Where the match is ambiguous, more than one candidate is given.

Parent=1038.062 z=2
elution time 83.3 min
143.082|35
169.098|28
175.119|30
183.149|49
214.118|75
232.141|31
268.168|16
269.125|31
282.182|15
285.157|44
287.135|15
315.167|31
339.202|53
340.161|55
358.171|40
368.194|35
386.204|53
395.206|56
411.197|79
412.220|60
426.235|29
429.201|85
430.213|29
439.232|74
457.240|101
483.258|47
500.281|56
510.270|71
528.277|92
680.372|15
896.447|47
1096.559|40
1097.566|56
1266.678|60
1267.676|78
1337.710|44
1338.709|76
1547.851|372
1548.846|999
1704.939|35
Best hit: AAAASGVPIAGLTVSEATIYGR (confidence 99%)
Modified residues: none
Elemental formula: C91H151N25O30
Share of listed intensity explained: 44%
Order taken from the database: S5-G6, P8-I9, G11-L12, T13-V14, S15-E16, A17-I19
Peak annotations:
175.119,y1
232.141,y2
395.206,y3
680.372,y6
896.447,y8
1096.559,y10
1266.678,y12
1337.710,y13
1547.851,y15
143.082,b2
214.118,b3
285.157,b4
429.201,b6
528.277,b7
411.197,b6-H2O
510.270,b7-H2O
500.281,a7
282.182,internal-PIA
287.135,internal-AASG
315.167,internal-ASGV
339.202,internal-PIAG
1267.676,y12 M+1

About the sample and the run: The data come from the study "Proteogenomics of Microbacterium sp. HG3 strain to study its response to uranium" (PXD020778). The sample originates from Microbacterium sp. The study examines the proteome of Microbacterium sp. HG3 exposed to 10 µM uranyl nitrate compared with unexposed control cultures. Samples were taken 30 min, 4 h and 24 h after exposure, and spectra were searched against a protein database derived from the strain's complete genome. Digestion was done with trypsin. For these measurements the instrument was Q Exactive HF.